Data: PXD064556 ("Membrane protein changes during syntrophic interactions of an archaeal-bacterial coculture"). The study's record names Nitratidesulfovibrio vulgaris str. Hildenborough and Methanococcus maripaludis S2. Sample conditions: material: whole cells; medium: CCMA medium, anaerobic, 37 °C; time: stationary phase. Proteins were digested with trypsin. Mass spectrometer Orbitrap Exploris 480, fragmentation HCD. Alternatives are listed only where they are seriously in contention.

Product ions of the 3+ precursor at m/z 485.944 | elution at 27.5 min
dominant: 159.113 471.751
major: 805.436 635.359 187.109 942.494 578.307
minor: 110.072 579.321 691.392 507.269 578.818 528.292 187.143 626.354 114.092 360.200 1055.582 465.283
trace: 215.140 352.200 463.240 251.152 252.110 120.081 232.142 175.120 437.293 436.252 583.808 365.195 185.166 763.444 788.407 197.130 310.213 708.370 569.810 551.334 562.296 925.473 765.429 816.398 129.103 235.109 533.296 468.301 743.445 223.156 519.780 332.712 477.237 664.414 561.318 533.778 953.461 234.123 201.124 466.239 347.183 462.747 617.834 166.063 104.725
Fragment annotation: 110.072 Imm-H | 120.081 Imm-F | 159.113 a2 | 175.120 y1 | 187.109 b2 | 187.143 internal LT-CO | 197.130 internal LT-H2O | 215.140 internal LT | 223.156 internal IH-CO | 232.142 y2 | 251.152 internal IH | 252.110 internal HN | 352.200 internal TIH | 360.200 y3 | 365.195 internal IHN | 463.240 y8-NH3++ | 465.283 internal LTIH | 471.751 y8++ | 507.269 y4 | 519.780 y9-NH3++ | 528.292 y9++ | 569.810 y10-H2O++ | 578.307 y5 | 578.818 y10++ | 579.321 y10++ isotope | 626.354 y11-H2O++ | 635.359 y11++ | 691.392 y6 | 765.429 b7 | 788.407 y7-NH3 | 805.436 y7 | 925.473 y8-NH3 | 942.494 y8 | 1055.582 y9
Call: SVLTIHNLAFQGR, probability 0.99
Modified residues: none; Chemical formula: C65H106N20O18; Calculated mass: 1454.7994 Da; Backbone bonds with an ion: 11 of 12; Protein match: Glycogen synthase (glgA, Q729V4); Protein's organism: Nitratidesulfovibrio vulgaris; Observed mass: 1454.810 Da; Residues the ladder does not order: S1-V2